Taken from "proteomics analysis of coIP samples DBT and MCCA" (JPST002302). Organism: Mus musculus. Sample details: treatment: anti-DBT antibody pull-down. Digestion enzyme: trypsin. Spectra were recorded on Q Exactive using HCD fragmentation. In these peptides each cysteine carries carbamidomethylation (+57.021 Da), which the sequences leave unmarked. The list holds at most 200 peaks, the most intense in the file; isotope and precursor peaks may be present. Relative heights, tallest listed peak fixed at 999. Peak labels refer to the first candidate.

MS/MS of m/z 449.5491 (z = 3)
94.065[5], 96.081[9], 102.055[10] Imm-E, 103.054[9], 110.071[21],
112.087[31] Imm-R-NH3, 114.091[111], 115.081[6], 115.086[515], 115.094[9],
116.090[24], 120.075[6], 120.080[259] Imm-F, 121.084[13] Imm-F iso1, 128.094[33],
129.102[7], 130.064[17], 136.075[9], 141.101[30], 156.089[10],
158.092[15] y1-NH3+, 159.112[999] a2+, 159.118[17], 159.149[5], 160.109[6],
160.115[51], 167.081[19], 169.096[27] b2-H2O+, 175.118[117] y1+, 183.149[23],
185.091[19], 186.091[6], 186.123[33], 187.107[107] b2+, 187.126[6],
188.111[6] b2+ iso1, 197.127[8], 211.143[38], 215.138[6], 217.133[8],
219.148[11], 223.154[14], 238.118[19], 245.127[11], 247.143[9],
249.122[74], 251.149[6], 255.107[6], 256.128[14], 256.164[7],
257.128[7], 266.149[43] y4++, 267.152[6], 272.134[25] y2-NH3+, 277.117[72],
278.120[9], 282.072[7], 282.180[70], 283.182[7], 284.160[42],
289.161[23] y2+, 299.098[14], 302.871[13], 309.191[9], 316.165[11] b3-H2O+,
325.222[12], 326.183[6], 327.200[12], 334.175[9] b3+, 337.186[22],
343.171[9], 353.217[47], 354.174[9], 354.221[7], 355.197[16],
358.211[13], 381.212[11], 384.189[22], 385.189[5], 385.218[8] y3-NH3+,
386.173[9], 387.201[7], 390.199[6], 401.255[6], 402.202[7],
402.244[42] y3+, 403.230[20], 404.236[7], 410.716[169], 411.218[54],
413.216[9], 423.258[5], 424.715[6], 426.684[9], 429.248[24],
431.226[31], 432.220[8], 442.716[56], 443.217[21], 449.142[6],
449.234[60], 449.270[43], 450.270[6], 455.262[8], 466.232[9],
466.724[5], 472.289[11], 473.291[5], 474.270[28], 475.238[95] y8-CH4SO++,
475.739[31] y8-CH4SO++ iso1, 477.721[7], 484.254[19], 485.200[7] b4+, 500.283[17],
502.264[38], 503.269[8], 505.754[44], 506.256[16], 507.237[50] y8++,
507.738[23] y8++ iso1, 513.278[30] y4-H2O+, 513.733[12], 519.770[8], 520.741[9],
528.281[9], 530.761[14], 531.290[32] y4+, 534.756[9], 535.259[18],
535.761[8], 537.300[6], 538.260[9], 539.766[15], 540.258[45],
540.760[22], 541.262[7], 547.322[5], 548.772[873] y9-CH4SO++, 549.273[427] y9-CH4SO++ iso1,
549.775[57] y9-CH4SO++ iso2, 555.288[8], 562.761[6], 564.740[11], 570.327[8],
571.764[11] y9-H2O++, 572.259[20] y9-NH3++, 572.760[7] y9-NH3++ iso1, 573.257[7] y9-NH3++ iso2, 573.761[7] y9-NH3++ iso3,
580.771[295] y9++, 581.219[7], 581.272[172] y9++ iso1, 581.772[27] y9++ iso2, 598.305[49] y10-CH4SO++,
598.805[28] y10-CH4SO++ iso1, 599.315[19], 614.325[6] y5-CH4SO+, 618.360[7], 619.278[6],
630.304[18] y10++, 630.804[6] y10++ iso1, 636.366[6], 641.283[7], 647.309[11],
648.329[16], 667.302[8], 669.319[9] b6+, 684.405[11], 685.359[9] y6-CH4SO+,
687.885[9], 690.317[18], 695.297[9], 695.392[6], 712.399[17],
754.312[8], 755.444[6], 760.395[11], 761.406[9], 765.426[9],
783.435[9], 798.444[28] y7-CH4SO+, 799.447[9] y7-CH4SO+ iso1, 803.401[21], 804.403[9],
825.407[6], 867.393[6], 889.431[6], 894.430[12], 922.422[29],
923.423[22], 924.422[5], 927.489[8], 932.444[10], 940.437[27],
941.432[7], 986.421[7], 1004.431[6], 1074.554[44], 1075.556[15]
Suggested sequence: SVFEIAM[+15.9949]ELNR and a sodium ion in place of a proton (+21.982 Da), position not fixed by the fragments - 0.90
From protein: Lipoamide acyltransferase component of branched-chain alpha-keto acid dehydrogenase complex, mitochondrial (Dbt, P53395)
Position in protein: 366-376
Measured neutral mass: 1345.625 Da